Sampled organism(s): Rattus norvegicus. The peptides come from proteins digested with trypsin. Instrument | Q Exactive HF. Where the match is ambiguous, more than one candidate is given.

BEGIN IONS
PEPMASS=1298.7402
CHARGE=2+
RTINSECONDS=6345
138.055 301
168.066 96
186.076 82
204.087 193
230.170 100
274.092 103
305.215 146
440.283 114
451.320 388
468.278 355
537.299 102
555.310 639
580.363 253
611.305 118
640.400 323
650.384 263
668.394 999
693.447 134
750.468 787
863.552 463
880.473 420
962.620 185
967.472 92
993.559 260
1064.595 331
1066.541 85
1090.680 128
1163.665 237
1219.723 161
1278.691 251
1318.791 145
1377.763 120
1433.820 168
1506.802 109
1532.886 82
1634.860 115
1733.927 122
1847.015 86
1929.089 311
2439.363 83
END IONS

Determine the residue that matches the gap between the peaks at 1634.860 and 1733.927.
The difference is 99.067, which corresponds to valine (V), residue mass 99.068.

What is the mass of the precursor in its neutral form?
2595.466 Da, from (m/z − 1.00728) × 2.

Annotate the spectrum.
305.215  cleaved tag
440.283  a1
451.320  y1
468.278  b1
537.299  b2-H2O
555.310  b2
580.363  y2
611.305  int. PDLAVD
640.400  a3
650.384  b3-H2O
668.394  b3
693.447  y3
750.468  y4
863.552  y5
880.473  b5
962.620  y6
993.559  b6
1064.595  b7
1090.680  y7
1163.665  b8
1219.723  y8
1278.691  b9
1318.791  y9
1377.763  b10
1433.820  y10
1506.802  b11
1532.886  y11
1634.860  b12
1733.927  b13
1847.015  b14
1929.089  y15

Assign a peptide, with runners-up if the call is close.
(+304.21)-YSIPDLAVDVEQVIGLEK(+304.21)
Confidence: 0.99

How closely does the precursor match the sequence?
The theoretical m/z is 1298.7401, which gives an error of +0.1 ppm.

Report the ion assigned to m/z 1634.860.
m/z 1634.860 is identified as b12, representing the first 12 residues (YSIPDLAVDVEQ), charge 1+.

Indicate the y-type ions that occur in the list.
y1, y2, y3, y4, y5, y6, y7, y8, y9, y10, y11 and y15.